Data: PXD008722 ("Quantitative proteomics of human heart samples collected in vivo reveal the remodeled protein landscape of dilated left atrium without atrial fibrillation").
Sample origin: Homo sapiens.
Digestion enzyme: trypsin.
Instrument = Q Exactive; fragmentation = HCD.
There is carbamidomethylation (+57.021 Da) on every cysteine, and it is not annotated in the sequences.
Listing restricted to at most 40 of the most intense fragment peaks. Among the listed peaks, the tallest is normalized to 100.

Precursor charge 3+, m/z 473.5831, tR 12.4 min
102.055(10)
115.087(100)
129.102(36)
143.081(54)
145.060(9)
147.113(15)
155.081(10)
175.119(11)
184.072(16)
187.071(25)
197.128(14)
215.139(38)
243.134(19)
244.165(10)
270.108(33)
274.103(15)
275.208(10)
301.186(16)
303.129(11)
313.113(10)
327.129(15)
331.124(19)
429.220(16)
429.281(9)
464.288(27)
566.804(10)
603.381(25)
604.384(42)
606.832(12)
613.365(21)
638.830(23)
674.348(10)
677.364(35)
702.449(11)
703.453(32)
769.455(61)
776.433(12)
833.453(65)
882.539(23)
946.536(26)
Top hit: AAGSGELGVTM(ox)KGPK
Probability: 0.99
Modifications: oxidation on M11
Elemental formula: C59H103N17O21S
Calculated mass: 1417.7235 Da
Precursor mass error: +2.8 ppm
From protein: Filamin-B (FLNB, O75369)
Measured neutral mass: 1417.727 Da
Residues whose order the peaks leave open: G3-S4, G5-E6, T10-M11
Peak identities:
a2: 115.09
y8: 833.45
y8-CH4SO: 769.46
b2: 143.08
int. EL-CO: 215.14
y1-H2O: 129.10
y6: 677.36
y9: 946.54
int. GE: 187.07
y13 2+: 638.83
y9-CH4SO: 882.54
y6-CH4SO: 613.37
int. EL: 243.13
int. GSGE: 331.12
y3: 301.19
int. SGE: 274.10
y1: 147.11
y7: 776.43
y13-CH4SO 2+: 606.83
y11 2+: 566.80
y14 2+: 674.35
immonium E: 102.06
y2: 244.17
int. GP: 155.08
int. GS: 145.06
y4: 429.28